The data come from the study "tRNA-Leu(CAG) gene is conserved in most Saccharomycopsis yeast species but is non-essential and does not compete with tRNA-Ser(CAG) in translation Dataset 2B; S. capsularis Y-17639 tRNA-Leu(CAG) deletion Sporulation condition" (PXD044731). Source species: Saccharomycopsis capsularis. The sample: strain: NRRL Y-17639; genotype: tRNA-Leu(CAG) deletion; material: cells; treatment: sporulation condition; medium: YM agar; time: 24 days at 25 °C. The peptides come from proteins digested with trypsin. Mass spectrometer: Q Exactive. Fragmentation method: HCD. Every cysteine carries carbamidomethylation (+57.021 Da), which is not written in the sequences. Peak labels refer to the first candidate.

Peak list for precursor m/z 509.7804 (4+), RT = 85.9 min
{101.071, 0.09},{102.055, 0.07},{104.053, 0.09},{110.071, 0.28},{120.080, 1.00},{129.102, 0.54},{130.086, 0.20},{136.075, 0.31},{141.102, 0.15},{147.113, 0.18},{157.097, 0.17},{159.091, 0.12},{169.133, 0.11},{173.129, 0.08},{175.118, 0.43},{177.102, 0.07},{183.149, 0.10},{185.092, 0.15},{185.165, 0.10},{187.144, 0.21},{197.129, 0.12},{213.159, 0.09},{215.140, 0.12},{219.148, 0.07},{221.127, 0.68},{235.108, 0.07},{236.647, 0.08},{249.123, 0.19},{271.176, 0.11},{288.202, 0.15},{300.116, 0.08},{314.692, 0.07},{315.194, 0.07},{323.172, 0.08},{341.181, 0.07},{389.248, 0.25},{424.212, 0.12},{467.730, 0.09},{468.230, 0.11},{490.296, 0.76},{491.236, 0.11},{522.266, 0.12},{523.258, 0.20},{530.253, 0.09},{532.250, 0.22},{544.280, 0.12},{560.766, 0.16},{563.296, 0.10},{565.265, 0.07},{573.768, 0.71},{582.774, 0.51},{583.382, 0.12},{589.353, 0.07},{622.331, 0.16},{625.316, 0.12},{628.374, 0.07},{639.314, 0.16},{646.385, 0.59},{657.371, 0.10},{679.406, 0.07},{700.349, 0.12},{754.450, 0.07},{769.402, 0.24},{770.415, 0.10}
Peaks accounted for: y1+ = 175.12 | y2+ = 288.20 | y3+ = 389.25 | y4+ = 490.30 | y6+ = 646.39 | b2+ = 185.09 | b5+ = 563.30 | b6+ = 700.35 | b7++ = 424.21 | b8++ = 467.73 | b9++ = 532.25 | b10++ = 582.77 | b11++ = 639.31 | y2-NH3+ = 271.18 | y4-H2O++ = 236.65 | y6-H2O+ = 628.37 | y6-H2O++ = 314.69 | b10-H2O++ = 573.77 | a2+ = 157.10 | int(TL-CO) = 187.14 | int(TL-H2O) = 197.13 | int(TL) = 215.14 | int(FS) = 235.11 | Imm-Q = 101.07 | Imm-E = 102.06 | Imm-H = 110.07 | Imm-F = 120.08 | b8++ isotope = 468.23
Leading candidate: SPIHQHFSETLIGVTTIR
Confidence in the match: 0.99
Calculated mass: 2035.0851 Da; Mass error: +3.6 ppm; Bonds covered: 13 of 17; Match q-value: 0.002; Neutral mass: 2035.092 Da